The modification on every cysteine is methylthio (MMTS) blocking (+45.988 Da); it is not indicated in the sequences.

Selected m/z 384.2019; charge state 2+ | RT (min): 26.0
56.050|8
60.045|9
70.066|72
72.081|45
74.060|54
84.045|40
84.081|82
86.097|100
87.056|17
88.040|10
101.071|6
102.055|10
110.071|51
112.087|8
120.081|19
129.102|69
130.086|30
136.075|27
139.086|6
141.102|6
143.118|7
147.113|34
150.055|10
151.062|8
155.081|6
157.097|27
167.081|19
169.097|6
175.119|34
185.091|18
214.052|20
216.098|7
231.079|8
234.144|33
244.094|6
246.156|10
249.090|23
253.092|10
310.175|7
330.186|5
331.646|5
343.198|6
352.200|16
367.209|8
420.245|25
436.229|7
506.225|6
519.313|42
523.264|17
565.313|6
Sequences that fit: {"TM(ox)VSVSK": 0.98}
Mods: oxidation on M2 | Theoretical neutral mass: 766.3895 Da | Mass error: -0.3 ppm | Explained intensity: 44% | Bonds covered: 4 of 6 | Protein's organism: Saccharomyces cerevisiae | Order not fixed by the main ion series: T1-M2, S4-V5
Matched peaks:
84.081 → imm K-NH3
129.102 → y1-H2O
74.060 → a1
72.081 → imm V
519.313 → y5
147.113 → y1
234.144 → y2
130.086 → y1-NH3
420.245 → y4
249.090 → b2
185.091 → b2-CH4SO
352.200 → precursor-CH4SO++
60.045 → imm S
231.079 → b2-H2O

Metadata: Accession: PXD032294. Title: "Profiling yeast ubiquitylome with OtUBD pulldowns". The sample originates from Saccharomyces cerevisiae. The sample: material: whole cell lysate, affinity pulldown eluate; medium: YPD; time: mid-exponential phase. Cleaved with trypsin. For these measurements the instrument was Q Exactive.